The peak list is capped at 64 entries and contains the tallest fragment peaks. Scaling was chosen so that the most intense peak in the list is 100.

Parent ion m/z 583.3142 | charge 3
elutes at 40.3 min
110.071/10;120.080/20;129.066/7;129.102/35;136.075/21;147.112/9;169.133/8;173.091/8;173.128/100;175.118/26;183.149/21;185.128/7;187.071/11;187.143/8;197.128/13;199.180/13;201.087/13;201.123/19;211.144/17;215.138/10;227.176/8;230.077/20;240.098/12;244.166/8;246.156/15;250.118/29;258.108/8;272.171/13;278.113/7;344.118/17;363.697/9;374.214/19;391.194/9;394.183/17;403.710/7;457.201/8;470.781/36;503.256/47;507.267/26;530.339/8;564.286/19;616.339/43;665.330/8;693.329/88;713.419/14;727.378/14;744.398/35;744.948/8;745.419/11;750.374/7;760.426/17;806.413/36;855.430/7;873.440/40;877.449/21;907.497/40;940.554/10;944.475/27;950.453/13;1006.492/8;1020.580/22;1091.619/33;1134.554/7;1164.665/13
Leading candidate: SINDNIAIFTEVQKR
Est. probability: 0.99
Calculated monoisotopic mass: 1746.9264 Da
Bonds covered: 7 of 14
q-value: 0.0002
Fragment assignments: 173.128 [a2], 907.497 [y7], 1091.619 [y9], 175.118 [y1], 1020.580 [y8], 120.080 [immonium F], 201.123 [b2], 760.426 [y6], 344.118 [int NDN], 457.201 [int INDN], 530.339 [y4]
Probably mixed in: HGQALGELAEQLEQAR, 3+, precursor 583.97. Ions: 246.156 [y2], 374.214 [y3], 394.183 [b4], 503.256 [y4], 507.267 [b5], 564.286 [b6], 616.339 [y5], 693.329 [b7], 744.398 [y6], 806.413 [b8], 873.440 [y7], 877.449 [b9], 944.475 [y8], 1006.492 [b10], 1134.554 [b11]

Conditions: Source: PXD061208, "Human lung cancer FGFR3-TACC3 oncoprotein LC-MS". Sample: Homo sapiens. Sample conditions: strain: A549; material: cell lysate immunoprecipitate; genotype: FGFR3 overexpression; extract: anti-FLAG immunoprecipitation. Protein cleavage by trypsin. For these measurements the instrument was Orbitrap Exploris 480 and fragmentation was done by HCD.